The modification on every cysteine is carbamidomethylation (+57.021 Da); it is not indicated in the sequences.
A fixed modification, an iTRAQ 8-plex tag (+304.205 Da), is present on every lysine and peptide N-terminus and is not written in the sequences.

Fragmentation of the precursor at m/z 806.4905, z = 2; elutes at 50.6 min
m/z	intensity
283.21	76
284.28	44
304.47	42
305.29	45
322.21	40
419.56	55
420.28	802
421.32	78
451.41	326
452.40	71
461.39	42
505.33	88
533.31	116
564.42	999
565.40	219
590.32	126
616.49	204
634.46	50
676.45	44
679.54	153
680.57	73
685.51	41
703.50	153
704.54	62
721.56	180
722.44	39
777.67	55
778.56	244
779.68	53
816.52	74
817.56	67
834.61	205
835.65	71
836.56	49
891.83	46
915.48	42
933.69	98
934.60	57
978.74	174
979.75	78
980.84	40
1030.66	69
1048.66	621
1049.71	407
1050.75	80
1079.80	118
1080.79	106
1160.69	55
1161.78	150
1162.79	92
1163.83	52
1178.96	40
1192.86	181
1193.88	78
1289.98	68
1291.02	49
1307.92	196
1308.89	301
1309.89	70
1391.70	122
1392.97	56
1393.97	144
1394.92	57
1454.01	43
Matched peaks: 451.41 [y1] | 564.42 [y2] | 679.54 [y3] | 778.56 [y4] | 891.83 [y5] | 978.74 [y6] | 1079.80 [y7] | 1192.86 [y8] | 420.28 [b1] | 533.31 [b2] | 634.46 [b3] | 721.56 [b4] | 834.61 [b5] | 933.69 [b6] | 1048.66 [b7] | 1161.78 [b8] | 616.49 [b3-18] | 703.50 [b4-18] | 816.52 [b5-18] | 1030.66 [b7-18] | 505.33 [a2] | 421.32 [b1 iso1] | 452.40 [y1 iso1] | 565.40 [y2 iso1] | 680.57 [y3 iso1] | 704.54 [b4-18 iso1] | 722.44 [b4 iso1] | 779.68 [y4 iso1] | 835.65 [b5 iso1] | 934.60 [b6 iso1] | 979.75 [y6 iso1] | 1049.71 [b7 iso1] | 1162.79 [b8 iso1] | 1193.88 [y8 iso1]
Proposed peptide: DLTSIVDIK - 0.99
Formula: C58[13C]14H126N16[15N]2O22
Monoisotopic mass: 1610.9704 Da
Precursor error: -2.5 ppm
Cleavages seen: 8 of 8
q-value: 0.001
Neutral mass: 1610.966 Da

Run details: The sample was prepared from Rattus rattus. The sample: material: INS-1E insulinoma cells; strain: INS-1E. The protease here was trypsin. The instrument in this experiment was LTQ Orbitrap Velos; ions were fragmented by CID. Fragment tolerance: 0.5 m/z.